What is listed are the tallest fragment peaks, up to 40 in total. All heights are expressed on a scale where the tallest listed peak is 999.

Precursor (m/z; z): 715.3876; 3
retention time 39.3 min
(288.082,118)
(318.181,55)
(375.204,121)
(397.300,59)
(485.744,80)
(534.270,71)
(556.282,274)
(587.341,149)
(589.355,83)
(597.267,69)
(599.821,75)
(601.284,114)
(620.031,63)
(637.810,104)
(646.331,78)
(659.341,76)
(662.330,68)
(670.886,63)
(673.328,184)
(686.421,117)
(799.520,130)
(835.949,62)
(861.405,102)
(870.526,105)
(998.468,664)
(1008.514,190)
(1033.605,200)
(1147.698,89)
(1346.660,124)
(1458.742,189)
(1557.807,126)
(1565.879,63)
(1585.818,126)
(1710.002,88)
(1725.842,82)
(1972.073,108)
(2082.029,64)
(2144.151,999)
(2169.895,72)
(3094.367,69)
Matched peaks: 375.204 y_3 +NNK | 587.341 y_5 +LV | 686.421 y_6 +V | 870.526 y_8 +AL | 1033.605 y_9 +Y | 1710.002 y_15 | 1972.073 y_17 +DF | 288.082 b_2 +(cam)-DD | 861.405 b_7 | 998.468 b_8 +H | 556.282 b_9^2+ +L | 637.810 b_10^2+ +Y | 673.328 b_11^2+ +A | 1458.742 b_12 +L | 1557.807 b_13 +V | 835.949 b_14^2+ +L | 2144.151 precursor
Assignment: (cam)-DDFKGLQHLYALVLVNNK - 0.70; alternatively DD(cam)FKGLQHLYALVLVNNK - 0.10; alternatively D(cam)DFKGLQHLYALVLVNNK - 0.10
Protein match: Biglycan (BGN, P21810) | Position in protein: 108-125 | Precursor neutral mass: 2143.141 Da

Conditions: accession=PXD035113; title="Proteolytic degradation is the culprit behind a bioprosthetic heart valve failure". The sample under study is from Homo sapiens. Digestion enzyme: trypsin. The peptides were measured on maXis.